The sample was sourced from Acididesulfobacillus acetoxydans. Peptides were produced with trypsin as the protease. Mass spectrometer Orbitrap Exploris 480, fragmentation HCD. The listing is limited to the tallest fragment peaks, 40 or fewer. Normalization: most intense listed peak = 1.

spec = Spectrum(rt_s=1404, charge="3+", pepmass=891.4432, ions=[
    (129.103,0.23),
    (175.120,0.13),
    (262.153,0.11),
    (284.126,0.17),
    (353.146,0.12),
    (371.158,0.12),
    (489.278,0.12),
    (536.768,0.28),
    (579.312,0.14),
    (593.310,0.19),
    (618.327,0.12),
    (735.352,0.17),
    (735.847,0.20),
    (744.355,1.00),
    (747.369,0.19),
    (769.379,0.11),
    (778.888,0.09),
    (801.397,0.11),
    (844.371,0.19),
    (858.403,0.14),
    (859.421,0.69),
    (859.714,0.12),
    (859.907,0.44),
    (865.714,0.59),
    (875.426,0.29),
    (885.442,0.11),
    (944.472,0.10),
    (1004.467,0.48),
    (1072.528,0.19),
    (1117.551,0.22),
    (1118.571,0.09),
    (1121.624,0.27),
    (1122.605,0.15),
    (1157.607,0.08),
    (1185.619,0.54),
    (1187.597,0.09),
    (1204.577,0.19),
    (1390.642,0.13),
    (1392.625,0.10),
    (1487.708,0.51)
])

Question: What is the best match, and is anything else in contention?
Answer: VKDAHM[+15.9949]FVGALPGESIEQEENISR
Confidence: 99%

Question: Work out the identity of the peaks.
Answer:
  175.120 y1
  262.153 y2
  284.126 internal PGE
  371.158 internal PGES
  489.278 y4
  536.768 b10 2+
  593.310 b11 2+
  618.327 y5
  735.352 y13-H2O 2+
  735.847 y13-NH3 2+
  744.355 y13 2+
  747.369 y6
  769.379 b15-H2O 2+
  858.403 y7-NH3
  875.426 y7
  885.442 prec-H2O 3+
  944.472 b8
  1004.467 y8
  1072.528 b10
  1117.551 y9
  1185.619 b11
  1204.577 y10
  1390.642 y12
  1487.708 y13

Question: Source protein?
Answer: Multimeric flavodoxin WrbA (DEACI_2590, A0A8S0W8M1), residues 146 to 169.

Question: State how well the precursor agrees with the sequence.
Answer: The expected m/z is 891.4377, making the error +6.2 ppm.

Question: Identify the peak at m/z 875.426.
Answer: The signal at m/z 875.426 corresponds to y7, namely the last 7 residues (QEENISR), charge 1+.

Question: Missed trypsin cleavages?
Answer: 1; cleavage was missed after K2.